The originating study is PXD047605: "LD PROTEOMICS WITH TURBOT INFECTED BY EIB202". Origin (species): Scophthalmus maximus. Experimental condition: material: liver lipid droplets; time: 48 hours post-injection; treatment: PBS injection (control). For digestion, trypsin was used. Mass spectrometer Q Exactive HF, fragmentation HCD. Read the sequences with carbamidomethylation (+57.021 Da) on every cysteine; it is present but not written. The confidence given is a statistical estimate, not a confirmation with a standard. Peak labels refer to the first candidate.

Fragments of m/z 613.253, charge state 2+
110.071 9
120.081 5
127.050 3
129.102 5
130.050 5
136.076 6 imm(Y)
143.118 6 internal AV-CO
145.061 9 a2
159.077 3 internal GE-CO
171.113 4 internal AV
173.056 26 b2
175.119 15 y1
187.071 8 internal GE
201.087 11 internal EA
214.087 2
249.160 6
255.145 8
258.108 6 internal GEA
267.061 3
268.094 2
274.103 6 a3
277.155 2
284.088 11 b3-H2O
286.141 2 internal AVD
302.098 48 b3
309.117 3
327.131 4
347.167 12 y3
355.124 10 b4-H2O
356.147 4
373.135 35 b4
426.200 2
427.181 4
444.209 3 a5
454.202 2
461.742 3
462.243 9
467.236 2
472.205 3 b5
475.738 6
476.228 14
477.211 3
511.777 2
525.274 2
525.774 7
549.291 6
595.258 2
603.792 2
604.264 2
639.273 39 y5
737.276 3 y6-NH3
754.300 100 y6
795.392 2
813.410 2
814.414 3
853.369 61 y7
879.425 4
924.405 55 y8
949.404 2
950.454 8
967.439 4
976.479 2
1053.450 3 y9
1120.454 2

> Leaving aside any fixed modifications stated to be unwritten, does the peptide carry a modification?
Yes, the peptide bears deamidation on N1.

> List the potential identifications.
1) N[Deamidated]GEAVDYEGDR: 99%

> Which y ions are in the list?
y1, y3, y5, y6, y7, y8 and y9.

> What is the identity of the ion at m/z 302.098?
Peak m/z 302.098 -> b3: the first 3 residues (NGE), charge 1+.

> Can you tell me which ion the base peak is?
It is y6 at m/z 754.300: the last 6 residues (DYEGDR), charge 1+.

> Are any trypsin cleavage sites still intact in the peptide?
None.